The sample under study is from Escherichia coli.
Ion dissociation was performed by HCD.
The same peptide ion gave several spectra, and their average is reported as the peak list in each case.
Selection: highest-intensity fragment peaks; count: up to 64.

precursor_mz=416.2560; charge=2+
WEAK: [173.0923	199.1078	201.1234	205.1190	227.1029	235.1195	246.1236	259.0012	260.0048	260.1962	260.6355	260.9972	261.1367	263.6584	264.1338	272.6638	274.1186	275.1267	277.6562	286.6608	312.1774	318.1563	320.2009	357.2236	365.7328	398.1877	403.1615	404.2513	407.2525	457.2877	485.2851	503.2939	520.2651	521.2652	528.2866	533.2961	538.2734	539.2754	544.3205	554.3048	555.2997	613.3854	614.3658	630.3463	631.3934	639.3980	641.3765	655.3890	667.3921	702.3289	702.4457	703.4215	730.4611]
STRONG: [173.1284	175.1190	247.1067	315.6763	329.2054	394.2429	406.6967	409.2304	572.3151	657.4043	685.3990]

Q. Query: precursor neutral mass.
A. The m/z less the proton mass (1.00728), all multiplied by 2, is 830.497 Da.

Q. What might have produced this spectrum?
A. TVRQSIK
Est. probability: 98%

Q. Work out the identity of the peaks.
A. 173.13 (a2), 201.12 (b2), 260.20 (y2), 277.66 (b5-H2O++), 286.66 (b5++), 357.22 (b3), 365.73 (y6++), 407.25 (precursor-H2O++), 457.29 (a4), 485.29 (b4), 544.32 (a5), 554.30 (b5-H2O), 555.30 (b5-H2O iso1), 572.32 (b5), 613.39 (y5-H2O), 614.37 (y5-NH3), 631.39 (y5), 657.40 (a6), 667.39 (b6-H2O), 685.40 (b6), 730.46 (y6)